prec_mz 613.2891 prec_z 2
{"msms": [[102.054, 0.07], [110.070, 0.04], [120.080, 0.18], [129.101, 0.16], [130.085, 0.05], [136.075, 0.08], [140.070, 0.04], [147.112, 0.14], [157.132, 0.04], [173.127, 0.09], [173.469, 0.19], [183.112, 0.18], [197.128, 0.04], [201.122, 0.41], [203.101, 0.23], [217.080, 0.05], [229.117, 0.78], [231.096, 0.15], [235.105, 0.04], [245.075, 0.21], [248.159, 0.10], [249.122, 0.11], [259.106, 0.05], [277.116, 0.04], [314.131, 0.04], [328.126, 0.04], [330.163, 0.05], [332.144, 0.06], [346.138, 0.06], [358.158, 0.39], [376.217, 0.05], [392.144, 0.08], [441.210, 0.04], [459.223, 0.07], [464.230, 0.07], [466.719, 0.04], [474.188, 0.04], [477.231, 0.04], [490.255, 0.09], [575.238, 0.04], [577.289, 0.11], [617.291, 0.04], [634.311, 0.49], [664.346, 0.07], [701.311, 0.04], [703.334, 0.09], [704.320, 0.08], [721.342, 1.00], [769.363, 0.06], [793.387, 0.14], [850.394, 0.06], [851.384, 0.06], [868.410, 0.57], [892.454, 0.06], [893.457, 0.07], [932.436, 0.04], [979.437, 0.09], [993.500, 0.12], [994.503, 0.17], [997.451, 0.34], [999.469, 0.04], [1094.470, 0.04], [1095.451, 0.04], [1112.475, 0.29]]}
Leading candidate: LDEFSGSNQTK (almost certain, 99%)
PTMs: none
Precursor neutral mass: 1224.564 Da
Order taken from the database: none
Matched peaks: {"Imm-E": 102.054, "Imm-F": 120.080, "y1-H2O": 129.101, "y1-NH3": 130.085, "y1": 147.112, "a2": 201.122, "internal-DE-CO": 217.080, "b2": 229.117, "internal-FS": 235.105, "internal-DE": 245.075, "y2": 248.159, "internal-EF-CO": 249.122, "internal-EF-H2O": 259.106, "internal-EF": 277.116, "a3": 330.163, "b3": 358.158, "y3": 376.217, "internal-DEF": 392.144, "y4": 490.255, "y5": 577.289, "y6": 634.311, "y7-H2O": 703.334, "y7-NH3": 704.320, "y7": 721.342, "y8-H2O": 850.394, "y8-NH3": 851.384, "y8": 868.410, "y9-H2O": 979.437, "y9": 997.451, "y10-H2O": 1094.470, "y10-NH3": 1095.451, "y10": 1112.475}

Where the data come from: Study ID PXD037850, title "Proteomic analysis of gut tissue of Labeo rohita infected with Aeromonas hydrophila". Organism of origin: Labeo rohita. The proteins underwent trypsin digestion. Fragment spectra were generated by HCD and measured on Orbitrap Fusion.